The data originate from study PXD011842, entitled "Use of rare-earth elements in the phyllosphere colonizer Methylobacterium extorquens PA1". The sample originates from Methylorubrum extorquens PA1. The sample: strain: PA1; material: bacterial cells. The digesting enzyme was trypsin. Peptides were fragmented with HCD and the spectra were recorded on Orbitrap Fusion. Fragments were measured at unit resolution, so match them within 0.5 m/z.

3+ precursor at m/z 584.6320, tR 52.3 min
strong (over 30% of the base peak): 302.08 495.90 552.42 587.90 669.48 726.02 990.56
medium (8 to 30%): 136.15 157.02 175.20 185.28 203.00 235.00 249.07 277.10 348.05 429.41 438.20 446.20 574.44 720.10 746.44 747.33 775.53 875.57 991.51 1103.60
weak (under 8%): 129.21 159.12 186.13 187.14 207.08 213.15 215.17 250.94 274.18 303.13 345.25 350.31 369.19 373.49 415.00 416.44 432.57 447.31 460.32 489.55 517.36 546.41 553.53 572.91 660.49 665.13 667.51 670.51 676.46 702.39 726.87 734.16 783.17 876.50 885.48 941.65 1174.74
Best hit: SDVIYAIDEGDKTGIR (high)
Modified residues: none
Elemental formula: C75H122N20O28
Calculated monoisotopic mass: 1750.8737 Da
Backbone bonds with an ion: 12 of 15
Protein match: Outer membrane protein assembly factor BamA (bamA, A0A2N9ASX0)
Location: 174-189
Measured neutral mass: 1750.874 Da
Labelled peaks:
* 136.15 = immonium Y
* 175.20 = y_1+
* 203.00 = b_2+
* 274.18 = a_3+
* 302.08 = b_3+
* 345.25 = y_3+
* 429.41 = y_8-H2O++ or y_4-NH3+
* 438.20 = y_8++
* 446.20 = y_4+
* 495.90 = y_9++
* 552.42 = y_10++
* 574.44 = y_5+
* 587.90 = y_11++
* 660.49 = y_12-H2O++
* 669.48 = y_12++
* 726.02 = y_13++
* 746.44 = y_7+
* 747.33 = y_7+ 13C
* 775.53 = y_14++
* 875.57 = y_8+
* 876.50 = y_8+ 13C
* 990.56 = y_9+
* 991.51 = y_9+ 13C
* 1103.60 = y_10+
* 1174.74 = y_11+